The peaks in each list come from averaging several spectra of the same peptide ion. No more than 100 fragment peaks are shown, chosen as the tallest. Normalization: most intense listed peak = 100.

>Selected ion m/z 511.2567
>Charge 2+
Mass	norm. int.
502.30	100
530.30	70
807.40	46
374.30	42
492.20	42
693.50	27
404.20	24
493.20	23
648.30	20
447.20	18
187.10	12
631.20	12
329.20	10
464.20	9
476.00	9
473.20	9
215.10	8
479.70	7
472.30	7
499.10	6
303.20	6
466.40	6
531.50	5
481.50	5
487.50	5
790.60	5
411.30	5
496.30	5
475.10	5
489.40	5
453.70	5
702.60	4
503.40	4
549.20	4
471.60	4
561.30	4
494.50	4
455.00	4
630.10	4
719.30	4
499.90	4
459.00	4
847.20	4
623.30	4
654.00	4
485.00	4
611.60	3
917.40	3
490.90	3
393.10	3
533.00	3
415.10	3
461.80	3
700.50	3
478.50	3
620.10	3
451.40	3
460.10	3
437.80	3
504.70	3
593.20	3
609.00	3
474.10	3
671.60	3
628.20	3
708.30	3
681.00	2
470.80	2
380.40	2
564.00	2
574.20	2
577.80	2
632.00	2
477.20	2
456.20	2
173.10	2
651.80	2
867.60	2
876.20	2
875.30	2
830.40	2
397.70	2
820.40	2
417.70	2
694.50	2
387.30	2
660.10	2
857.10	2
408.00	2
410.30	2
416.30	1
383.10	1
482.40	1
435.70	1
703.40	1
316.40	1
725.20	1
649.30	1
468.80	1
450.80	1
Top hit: DVNYGVAQR (prob. 0.99)
Molecular formula: C43H68N14O15
Cleavages seen: 6 of 8
Protein match: Small ribosomal subunit protein RACK1 (cpc2, Q10281)
Residues: 49-57
Protein's organism: Schizosaccharomyces pombe
Residues the ladder does not order: D1-V2, Q8-R9
Interpreted peaks:
mz,ion
187.10,a2
215.10,b2
303.20,y2
329.20,b3
374.30,y3
404.20,y7^2+
464.20,a4
473.20,y4
492.20,b4
502.30,precursor-H2O^2+
530.30,y5
549.20,b5
631.20,b6-NH3
648.30,b6
649.30,b6 isotope
693.50,y6
694.50,y6 isotope
719.30,b7
807.40,y7

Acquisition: Sampled organism(s): Schizosaccharomyces pombe. Fragmentation technique: CID. Fragment masses are of low resolution, good to about 0.5 m/z.